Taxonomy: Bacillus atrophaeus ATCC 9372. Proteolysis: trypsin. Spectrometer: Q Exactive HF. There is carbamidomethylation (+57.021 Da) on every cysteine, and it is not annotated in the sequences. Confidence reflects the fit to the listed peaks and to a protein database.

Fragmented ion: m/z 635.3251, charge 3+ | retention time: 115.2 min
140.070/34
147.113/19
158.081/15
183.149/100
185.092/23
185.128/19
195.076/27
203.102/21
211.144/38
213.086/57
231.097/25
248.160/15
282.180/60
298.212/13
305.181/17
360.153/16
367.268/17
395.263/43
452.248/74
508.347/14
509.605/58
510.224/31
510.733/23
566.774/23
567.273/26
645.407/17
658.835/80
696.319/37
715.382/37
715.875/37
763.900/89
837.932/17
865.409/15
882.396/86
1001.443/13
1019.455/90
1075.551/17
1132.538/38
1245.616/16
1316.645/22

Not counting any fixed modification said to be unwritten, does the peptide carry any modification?
Negative.

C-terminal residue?
K, lysine.

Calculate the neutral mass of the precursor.
From (m/z − 1.00728) × 3 we get 1902.953 Da.

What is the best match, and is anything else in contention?
ETFPIALLHWEDFGTK [99%]

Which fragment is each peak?
internal-PI-CO at 183.15 | y8+ at 1019.46 | y13++ at 763.90 | y7+ at 882.40 | y11++ at 658.84 | y4+ at 452.25 | internal-PIA at 282.18 | y13+++ at 509.61 | b2-H2O+ at 213.09 | internal-PIAL at 395.26 | y9+ at 1132.54 | internal-PI at 211.14 | y6+ at 696.32 | y12++ at 715.38 | y5+ at 567.27 | b2+ at 231.10 | y9++ at 566.77 | a2+ at 203.10 | y1+ at 147.11 | internal-IA at 185.13 | internal-PIALLH at 645.41 | y3+ at 305.18 | b3-H2O+ at 360.15 | y10+ at 1245.62 | y2+ at 248.16 | internal-PIALL at 508.35 | internal-IAL at 298.21 | y8-H2O+ at 1001.44